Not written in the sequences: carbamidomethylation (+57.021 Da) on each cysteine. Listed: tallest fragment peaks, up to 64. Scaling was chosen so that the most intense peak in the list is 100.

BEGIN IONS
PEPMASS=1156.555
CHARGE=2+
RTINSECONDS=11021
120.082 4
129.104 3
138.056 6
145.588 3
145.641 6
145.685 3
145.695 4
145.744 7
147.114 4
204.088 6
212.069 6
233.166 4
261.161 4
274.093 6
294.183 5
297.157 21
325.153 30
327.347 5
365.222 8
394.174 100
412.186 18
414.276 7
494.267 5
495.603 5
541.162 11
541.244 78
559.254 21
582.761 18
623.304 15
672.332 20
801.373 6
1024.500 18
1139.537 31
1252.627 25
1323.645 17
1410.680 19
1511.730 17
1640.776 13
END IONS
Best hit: N[Ammonia-loss]NLSFIETSALDSTNVEEAFK
Confidence: 0.35
Other candidates: NN[Ammonia-loss]LSFIETSALDSTNVEEAFK (0.35)
Peak assignments under the best match: 120.082 (Imm-F); 129.104 (y1-H2O+); 147.114 (y1+); 212.069 (b2+); 233.166 (internal-FI-CO); 261.161 (internal-FI); 294.183 (y2+); 297.157 (a3+); 325.153 (b3+); 365.222 (y3+); 394.174 (b4-H2O+); 412.186 (b4+); 494.267 (y4+); 541.244 (b5-H2O+); 559.254 (b5+); 623.304 (y5+); 672.332 (b6+); 801.373 (b7+); 1024.500 (y9+); 1139.537 (y10+); 1252.627 (y11+); 1323.645 (y12+); 1410.680 (y13+); 1511.730 (y14+); 1640.776 (y15+)

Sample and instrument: Sample source (organism): Homo sapiens. Conditions of this sample: strain: HEK293T; material: cell lysate immunoprecipitate; genotype: transient overexpression of 3xFLAG-RAB11B; treatment: pull-down bait: FLAG-RAB11B; extract: anti-FLAG M2 immunoprecipitate, SDS-PAGE in-gel trypsin digest. Proteolysis: trypsin. Precursors were fragmented using HCD; instrument: Q Exactive HF.